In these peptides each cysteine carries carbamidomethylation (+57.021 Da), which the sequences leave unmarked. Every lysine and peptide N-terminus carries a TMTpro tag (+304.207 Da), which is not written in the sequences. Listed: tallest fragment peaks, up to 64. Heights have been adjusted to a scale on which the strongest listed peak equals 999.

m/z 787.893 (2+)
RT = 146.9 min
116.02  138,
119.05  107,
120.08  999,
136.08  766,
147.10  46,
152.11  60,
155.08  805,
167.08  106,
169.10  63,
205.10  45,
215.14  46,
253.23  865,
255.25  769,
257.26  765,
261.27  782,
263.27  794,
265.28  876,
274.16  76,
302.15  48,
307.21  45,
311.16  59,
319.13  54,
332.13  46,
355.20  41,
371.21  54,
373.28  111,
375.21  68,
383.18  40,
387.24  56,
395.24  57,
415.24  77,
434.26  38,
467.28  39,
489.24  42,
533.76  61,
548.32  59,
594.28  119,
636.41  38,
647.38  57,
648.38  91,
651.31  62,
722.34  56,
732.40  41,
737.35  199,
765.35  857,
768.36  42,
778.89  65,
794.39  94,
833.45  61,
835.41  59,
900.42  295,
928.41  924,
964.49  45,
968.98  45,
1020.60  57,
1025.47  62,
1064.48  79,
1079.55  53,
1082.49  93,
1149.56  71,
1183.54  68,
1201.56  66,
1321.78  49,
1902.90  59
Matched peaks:
647.38: y6+
434.26: b1+
594.28: b2+
651.31: b3+
765.35: b4+
928.41: b5+
1025.47: b6+
1082.49: b7+
215.14: y2-H2O+
964.49: y9-NH3+
1064.48: b7-H2O+
900.42: a5+
778.89: p-H2O++
302.15: internal-PGF
120.08: immonium F
136.08: immonium Y
Top candidate: ECGNYPGFLTI - 99%
Calculated monoisotopic mass: 1573.7771 Da
Matched intensity: 35%
Bonds covered: 7 of 10
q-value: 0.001
Observed mass: 1573.771 Da
Specificity: one end was not made by the enzyme
Residues whose order the peaks leave open: F8-I11

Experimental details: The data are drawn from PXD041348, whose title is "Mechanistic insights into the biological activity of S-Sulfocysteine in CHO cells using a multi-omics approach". The sample originates from Cricetulus griseus. Recorded for this sample: run type: fraction series; strain: CHO-K1 GS; material: cells; extract: tryptic peptides, high pH reversed-phase fraction; fraction: fraction 2. Digestion of the proteins employed trypsin. Analysis was carried out on timsTOF Pro.